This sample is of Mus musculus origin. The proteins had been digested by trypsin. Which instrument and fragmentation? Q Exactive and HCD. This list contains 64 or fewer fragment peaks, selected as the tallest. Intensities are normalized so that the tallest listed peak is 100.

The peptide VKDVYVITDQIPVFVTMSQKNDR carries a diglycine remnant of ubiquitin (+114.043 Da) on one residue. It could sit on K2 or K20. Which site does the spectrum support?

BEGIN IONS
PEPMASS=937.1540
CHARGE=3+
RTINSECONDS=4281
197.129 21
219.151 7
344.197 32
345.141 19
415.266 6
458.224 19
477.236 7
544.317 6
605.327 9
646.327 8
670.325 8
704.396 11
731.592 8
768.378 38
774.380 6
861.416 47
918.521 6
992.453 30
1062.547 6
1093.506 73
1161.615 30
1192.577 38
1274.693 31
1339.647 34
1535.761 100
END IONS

Localization to K20 is in line with y6 at 861.416, y8 at 1093.506 and y12 at 1535.761; localization to K2 is not. The peptide is VKDVYVITDQIPVFVTMSQK(gg)NDR; the site is K20.

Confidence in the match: 99%
Fragment annotation: 646.327 is y4 | 774.380 is y5 | 861.416 is y6 | 992.453 is y7 | 1093.506 is y8 | 1192.577 is y9 | 1339.647 is y10 | 670.325 is y10(2+) | 1535.761 is y12 | 768.378 is y12(2+) | 605.327 is b5 | 704.396 is b6 | 918.521 is b8 | 1161.615 is b10 | 1274.693 is b11 | 197.129 is int PV | 344.197 is int PVF | 345.141 is int TDQ | 458.224 is int ITDQ | 477.236 is int DVYV